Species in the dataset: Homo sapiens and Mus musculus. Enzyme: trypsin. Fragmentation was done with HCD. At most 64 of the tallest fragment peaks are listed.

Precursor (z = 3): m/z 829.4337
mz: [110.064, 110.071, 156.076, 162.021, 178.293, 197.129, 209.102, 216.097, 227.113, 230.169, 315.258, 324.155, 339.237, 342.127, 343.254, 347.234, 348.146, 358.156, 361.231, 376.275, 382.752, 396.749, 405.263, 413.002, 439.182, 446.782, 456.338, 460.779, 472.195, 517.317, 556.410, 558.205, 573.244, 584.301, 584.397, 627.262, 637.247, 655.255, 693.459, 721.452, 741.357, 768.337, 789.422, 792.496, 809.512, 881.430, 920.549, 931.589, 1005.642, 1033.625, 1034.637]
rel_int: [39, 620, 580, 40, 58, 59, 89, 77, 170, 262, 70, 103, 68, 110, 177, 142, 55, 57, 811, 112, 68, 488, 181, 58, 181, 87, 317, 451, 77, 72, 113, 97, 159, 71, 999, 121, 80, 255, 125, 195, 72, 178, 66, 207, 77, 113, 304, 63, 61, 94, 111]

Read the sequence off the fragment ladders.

The precursor ion (m/z 829.4337, charge 3+) has a neutral mass of 2485.279 Da.

y series read C-terminus first; origin at water plus a proton (19.018):
y1 156.076: +137.058 = H
y2 227.113: +71.037 = A
y3 358.156: +131.043 = M
y4 472.195: +114.039 = N
y5 573.244: +101.049 = T
MH+ minus the last y ion: 1913.04 = an unresolved gap

The b series goes from the N-terminus, and its starting value is a proton (1.007):
b1 343.254: +342.247 = L/I with the terminal +229.16
b2 456.338: +113.084 = L/I
b3 584.397: +128.059 = Q
b4 721.452: +137.055 = H
b5 792.496: +71.044 = A
b6 920.549: +128.053 = Q
b7 1033.625: +113.076 = L/I

The complement of y 573.244 lies 880.42 from b 1033.625: an unresolved gap

Sequence with mass gaps: (tmt)-LLQHAQL[880.42 Da]TNMAH. L stands for leucine or isoleucine, which have the same mass.

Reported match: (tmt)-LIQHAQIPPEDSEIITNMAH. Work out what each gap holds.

PPEDSEII accounts for the 880.42 gap (calc. 880.418).
The peptide's calculated mass is 2485.284 Da.

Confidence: 99%
Interpreted peaks: 110.071: imm H, 156.076: y1, 209.102: y2-H2O, 216.097: int(TN), 227.113: y2, 230.169: tag ion, 315.258: a1, 324.155: int(PPE), 342.127: int(PED), 343.254: b1, 358.156: y3, 361.231: b4²⁺, 396.749: b5²⁺, 439.182: int(PPED), 456.338: b2, 460.779: b6²⁺, 472.195: y4, 517.317: b7²⁺, 558.205: int(PEDSE), 573.244: y5, 584.397: b3, 655.255: int(PPEDSE), 693.459: a4, 721.452: b4, 792.496: b5, 920.549: b6, 1005.642: a7, 1033.625: b7, 1034.637: b7 iso1